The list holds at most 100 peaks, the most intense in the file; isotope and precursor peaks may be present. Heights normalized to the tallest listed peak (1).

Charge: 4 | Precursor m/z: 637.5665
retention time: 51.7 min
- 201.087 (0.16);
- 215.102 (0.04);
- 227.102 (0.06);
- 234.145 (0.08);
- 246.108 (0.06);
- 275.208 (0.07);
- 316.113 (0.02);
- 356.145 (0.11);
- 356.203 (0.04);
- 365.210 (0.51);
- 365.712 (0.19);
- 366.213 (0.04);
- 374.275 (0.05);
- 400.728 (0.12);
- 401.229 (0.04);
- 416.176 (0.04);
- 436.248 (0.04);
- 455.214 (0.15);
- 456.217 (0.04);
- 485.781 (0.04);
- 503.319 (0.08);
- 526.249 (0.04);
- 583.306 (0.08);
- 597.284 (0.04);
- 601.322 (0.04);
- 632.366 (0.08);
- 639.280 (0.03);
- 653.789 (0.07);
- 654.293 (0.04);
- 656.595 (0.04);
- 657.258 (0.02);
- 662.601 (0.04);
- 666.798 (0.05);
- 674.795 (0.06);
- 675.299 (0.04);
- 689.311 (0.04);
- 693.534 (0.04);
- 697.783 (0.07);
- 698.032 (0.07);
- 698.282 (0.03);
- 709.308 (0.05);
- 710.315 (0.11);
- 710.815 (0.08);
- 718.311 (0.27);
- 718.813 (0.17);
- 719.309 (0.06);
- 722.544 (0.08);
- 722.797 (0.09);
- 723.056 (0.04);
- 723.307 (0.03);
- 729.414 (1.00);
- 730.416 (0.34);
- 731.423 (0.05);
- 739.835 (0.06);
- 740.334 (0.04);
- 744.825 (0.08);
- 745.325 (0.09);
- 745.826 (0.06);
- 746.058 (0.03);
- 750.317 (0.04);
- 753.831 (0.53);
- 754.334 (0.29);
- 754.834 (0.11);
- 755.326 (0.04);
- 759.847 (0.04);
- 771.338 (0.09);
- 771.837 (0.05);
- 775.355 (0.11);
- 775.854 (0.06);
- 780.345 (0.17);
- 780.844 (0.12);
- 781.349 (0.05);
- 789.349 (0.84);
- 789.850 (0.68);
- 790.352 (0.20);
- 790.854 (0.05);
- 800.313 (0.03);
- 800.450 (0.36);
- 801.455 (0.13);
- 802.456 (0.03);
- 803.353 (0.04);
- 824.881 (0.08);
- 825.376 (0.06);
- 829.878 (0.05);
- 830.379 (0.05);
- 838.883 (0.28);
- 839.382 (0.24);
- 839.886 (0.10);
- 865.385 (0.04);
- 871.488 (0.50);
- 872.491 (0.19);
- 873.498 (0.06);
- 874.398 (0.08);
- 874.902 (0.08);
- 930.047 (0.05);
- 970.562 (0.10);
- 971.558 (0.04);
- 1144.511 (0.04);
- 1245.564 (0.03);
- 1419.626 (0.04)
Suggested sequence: SASSTKKDGEEGEEAAVAAPEEVKK, 0.99
Modified residues: none
Precursor mass error: +0.8 ppm
Bond coverage: 12 of 24
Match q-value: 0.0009
Protein match: Small ribosomal subunit protein eS8z (RPS8A, Q93VG5)
Protein positions: 128-152
Organism: Arabidopsis thaliana
What each peak is: 275.208 [y2], 374.275 [y3], 503.319 [y4], 632.366 [y5], 729.414 [y6], 365.210 [y6++], 800.450 [y7], 400.728 [y7++], 871.488 [y8], 436.248 [y8++], 970.562 [y9], 485.781 [y9++], 246.108 [b3], 653.789 [b13++], 718.311 [b14++], 753.831 [b15++], 789.349 [b16++], 838.883 [b17++], 874.398 [b18++], 356.203 [y6-H2O++], 416.176 [b5-H2O], 709.308 [b14-H2O++], 744.825 [b15-H2O++], 780.345 [b16-H2O++], 829.878 [b17-H2O++], 201.087 [int EA], 227.102 [int PE], 316.113 [int GEE], 356.145 [int PEE], 455.214 [int PEEV], 583.306 [int PEEVK], 365.712 [y6++ 13C], 366.213 [y6++ 13C2], 401.229 [y7++ 13C], 456.217 [int PEEV 13C], 654.293 [b13++ 13C], 718.813 [b14++ 13C], 719.309 [b14++ 13C2], 730.416 [y6 13C], 731.423 [y6 13C2], 745.325 [b15-H2O++ 13C], 745.826 [b15-H2O++ 13C2], 754.334 [b15++ 13C], 754.834 [b15++ 13C2], 780.844 [b16-H2O++ 13C], 781.349 [b16-H2O++ 13C2], 789.850 [b16++ 13C], 790.352 [b16++ 13C2], 790.854 [b16++ 13C3], 801.455 [y7 13C], 802.456 [y7 13C2], 830.379 [b17-H2O++ 13C], 839.382 [b17++ 13C], 839.886 [b17++ 13C2], 872.491 [y8 13C], 873.498 [y8 13C2], 874.902 [b18++ 13C], 971.558 [y9 13C]

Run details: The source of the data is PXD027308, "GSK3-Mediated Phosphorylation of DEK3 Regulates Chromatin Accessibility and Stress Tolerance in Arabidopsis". Sample: Arabidopsis thaliana. Conditions of this sample: material: seedling nuclei; time: 10 days old; genotype: DEK3 T313D-GFP (phospho-mimic); treatment: GFP immunoprecipitation; extract: anti-GFP pull-down of cross-linked nuclear extract. The protein sample was treated with trypsin for digestion. Tandem mass spectra were obtained on Q Exactive by means of HCD fragmentation.